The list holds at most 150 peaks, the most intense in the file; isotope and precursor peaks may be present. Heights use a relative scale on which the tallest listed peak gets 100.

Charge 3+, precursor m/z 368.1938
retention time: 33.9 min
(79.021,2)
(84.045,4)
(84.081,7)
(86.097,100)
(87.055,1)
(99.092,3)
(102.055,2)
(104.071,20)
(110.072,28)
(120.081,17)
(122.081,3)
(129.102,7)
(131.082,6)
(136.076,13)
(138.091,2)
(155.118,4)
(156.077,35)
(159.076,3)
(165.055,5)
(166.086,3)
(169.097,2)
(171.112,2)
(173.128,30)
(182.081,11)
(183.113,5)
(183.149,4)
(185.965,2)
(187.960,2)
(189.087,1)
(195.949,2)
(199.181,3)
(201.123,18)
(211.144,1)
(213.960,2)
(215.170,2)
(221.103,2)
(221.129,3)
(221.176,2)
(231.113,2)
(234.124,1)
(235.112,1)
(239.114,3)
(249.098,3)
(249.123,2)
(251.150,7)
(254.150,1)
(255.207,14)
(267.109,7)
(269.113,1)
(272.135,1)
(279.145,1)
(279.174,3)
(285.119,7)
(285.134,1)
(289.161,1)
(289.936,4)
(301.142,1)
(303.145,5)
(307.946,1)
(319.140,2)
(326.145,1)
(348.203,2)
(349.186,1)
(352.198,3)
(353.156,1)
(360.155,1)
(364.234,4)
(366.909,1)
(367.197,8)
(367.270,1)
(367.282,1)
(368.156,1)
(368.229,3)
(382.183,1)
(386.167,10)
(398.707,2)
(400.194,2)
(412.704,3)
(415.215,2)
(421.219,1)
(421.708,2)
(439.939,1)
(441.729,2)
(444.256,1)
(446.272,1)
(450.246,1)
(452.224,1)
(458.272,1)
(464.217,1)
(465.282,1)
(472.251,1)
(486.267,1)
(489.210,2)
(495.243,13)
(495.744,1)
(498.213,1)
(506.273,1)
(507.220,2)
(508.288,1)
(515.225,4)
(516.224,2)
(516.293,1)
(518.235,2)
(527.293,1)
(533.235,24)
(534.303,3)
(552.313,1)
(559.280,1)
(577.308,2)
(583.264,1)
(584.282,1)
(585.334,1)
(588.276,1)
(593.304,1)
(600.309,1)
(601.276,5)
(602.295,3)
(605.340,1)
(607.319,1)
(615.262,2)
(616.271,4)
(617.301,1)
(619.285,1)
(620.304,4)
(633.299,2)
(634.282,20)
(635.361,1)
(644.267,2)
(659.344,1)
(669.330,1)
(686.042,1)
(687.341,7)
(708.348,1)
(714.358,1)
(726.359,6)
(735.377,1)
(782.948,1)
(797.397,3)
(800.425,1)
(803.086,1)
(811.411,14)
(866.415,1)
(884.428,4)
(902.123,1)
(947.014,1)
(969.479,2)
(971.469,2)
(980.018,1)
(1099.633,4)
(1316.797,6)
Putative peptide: LSREVSQHF (95%)
Mods: none
Molecular formula: C48H75N15O15
Calculated mass: 1101.5567 Da
Precursor mass error: +2.6 ppm
Bond coverage: 6 of 8
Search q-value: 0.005
Stretches of unproven order: R3-E4, S6-Q7
Identified fragments: 166.086 = y1 | 303.145 = y2 | 518.235 = y4 | 617.301 = y5 | 495.243 = y8++ | 201.123 = b2 | 486.267 = b4 | 585.334 = b5 | 800.425 = b7 | 285.134 = y2-H2O | 971.469 = y8-H2O | 183.113 = b2-H2O | 173.128 = a2 | 458.272 = a4 | 353.156 = internal-SQH | 452.224 = internal-VSQH | 472.251 = internal-SREV | 84.045 = imm. E-H2O | 86.097 = imm. L/I | 102.055 = imm. E | 110.072 = imm. H | 120.081 = imm. F | 495.744 = y8++ 13C

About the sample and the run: Organisms in this study: Homo sapiens and Human immunodeficiency virus 1. Recorded for this sample: strain: CD4.221-C*12:02; material: B lymphoblastoid cells; treatment: HIV-1 NL4-3 PolV472A infection; genotype: virus Pol V472A mutant; time: 3 days post infection; extract: HLA class I peptides (W6/32 immunoprecipitation); fraction: even fraction pool. There was no protease digestion in this experiment. Spectrometer: Q Exactive HF.